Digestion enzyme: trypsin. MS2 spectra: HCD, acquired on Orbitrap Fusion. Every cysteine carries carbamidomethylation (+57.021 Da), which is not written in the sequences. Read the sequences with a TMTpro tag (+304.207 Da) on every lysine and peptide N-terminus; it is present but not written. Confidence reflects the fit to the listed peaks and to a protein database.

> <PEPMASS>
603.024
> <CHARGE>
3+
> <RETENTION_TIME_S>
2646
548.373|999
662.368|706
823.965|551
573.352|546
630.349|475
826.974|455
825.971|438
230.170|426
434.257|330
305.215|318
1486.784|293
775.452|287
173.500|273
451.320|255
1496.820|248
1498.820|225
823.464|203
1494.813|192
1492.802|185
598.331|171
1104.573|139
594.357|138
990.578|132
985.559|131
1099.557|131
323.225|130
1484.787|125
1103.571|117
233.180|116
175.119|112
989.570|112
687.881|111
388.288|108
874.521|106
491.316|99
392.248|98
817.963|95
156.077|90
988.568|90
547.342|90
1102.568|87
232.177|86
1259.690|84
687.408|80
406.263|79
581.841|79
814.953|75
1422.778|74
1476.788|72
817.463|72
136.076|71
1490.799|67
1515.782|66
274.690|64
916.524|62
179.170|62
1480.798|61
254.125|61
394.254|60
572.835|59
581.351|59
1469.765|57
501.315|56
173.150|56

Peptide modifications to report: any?
The answer is no.

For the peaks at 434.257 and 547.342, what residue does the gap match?
Observed difference: 113.085. Matching residue: leucine or isoleucine (L/I). Residue mass: 113.084.

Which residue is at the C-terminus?
K, that is, lysine.

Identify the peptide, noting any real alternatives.
EIDLVNRDPK
Certainty: confident, 99%
Close rivals: -

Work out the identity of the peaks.
548.37 y2, 662.37 b3, 573.35 y7^2+, 630.35 b8^2+, 434.26 b1, 305.22 intact tag, 775.45 b4, 451.32 y1, 990.58 b6 2nd isotope, 989.57 b6 isotope, 874.52 b5, 988.57 b6, 547.34 b2, 1259.69 b8, 687.41 y9^2+, 406.26 a1, 274.69 y2^2+, 916.52 y5-NH3, 572.84 b7^2+